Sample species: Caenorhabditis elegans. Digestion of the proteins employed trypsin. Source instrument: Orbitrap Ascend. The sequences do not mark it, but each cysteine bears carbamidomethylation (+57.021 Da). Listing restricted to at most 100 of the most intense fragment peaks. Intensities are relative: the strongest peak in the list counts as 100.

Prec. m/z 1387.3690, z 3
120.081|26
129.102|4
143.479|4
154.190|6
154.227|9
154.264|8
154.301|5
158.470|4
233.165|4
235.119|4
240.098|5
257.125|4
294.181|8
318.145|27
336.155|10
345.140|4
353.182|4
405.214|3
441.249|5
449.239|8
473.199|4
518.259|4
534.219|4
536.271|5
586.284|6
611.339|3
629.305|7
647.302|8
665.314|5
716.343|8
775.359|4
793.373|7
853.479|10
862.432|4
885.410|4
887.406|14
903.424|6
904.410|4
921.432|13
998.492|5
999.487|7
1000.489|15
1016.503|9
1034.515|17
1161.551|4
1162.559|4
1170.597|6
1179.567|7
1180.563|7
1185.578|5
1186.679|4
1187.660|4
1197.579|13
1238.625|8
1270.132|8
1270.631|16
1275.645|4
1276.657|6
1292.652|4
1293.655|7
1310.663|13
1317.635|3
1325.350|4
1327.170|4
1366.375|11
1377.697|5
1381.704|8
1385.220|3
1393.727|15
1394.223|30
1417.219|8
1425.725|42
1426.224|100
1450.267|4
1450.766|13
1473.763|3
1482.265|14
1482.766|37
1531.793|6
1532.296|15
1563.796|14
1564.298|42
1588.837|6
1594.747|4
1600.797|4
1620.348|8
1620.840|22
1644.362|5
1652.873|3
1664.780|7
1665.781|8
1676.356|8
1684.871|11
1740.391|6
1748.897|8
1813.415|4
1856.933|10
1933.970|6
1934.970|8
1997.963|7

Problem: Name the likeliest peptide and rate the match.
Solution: {"STFLSEQQLYLPTLGIENKPHVAFEM[Oxidation]GLLGNSGMFFK": "99%"}

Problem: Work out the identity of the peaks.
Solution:
m/z 120.081: immonium F
m/z 129.102: y1-H2O+
m/z 235.119: internal PH
m/z 257.125: internal QQ
m/z 294.181: y2+
m/z 318.145: b3-H2O+
m/z 336.155: b3+
m/z 345.140: internal SEQ
m/z 405.214: internal QLY
m/z 441.249: y3+
m/z 449.239: b4+
m/z 473.199: internal SEQQ
m/z 518.259: b5-H2O+
m/z 536.271: b5+
m/z 611.339: internal PTLGIE
m/z 629.305: y5+
m/z 647.302: b6-H2O+
m/z 665.314: b6+
m/z 716.343: y6+
m/z 775.359: b7-H2O+
m/z 793.373: b7+
m/z 887.406: y8+
m/z 903.424: b8-H2O+
m/z 904.410: b8-NH3+
m/z 921.432: b8+
m/z 999.487: y18++
m/z 1000.489: y9+
m/z 1016.503: b9-H2O+
m/z 1034.515: b9+
m/z 1170.597: y11+
m/z 1179.567: b10-H2O+
m/z 1180.563: b10-H2O+ 13C
m/z 1197.579: b10+
m/z 1270.132: y23++
m/z 1270.631: y23++ 13C
m/z 1275.645: y34+++
m/z 1292.652: b11-H2O+
m/z 1293.655: b11-H2O+ 13C
m/z 1310.663: b11+
m/z 1317.635: y12+
m/z 1381.704: prec-NH3+++
m/z 1393.727: y26-CH4SO++
m/z 1394.223: y26-CH4SO++ 13C
m/z 1417.219: y26-NH3++
m/z 1425.725: y26++
m/z 1426.224: y26++ 13C
m/z 1450.267: y27-CH4SO++
m/z 1482.265: y27++
m/z 1482.766: y27++ 13C
m/z 1531.793: y28-CH4SO++
m/z 1532.296: y28-CH4SO++ 13C
m/z 1563.796: y28++
m/z 1564.298: y28++ 13C
m/z 1620.348: y29++
m/z 1620.840: y29++ 13C
m/z 1664.780: y15+
m/z 1665.781: y15+ 13C
m/z 1933.970: b35++
m/z 1997.963: y18+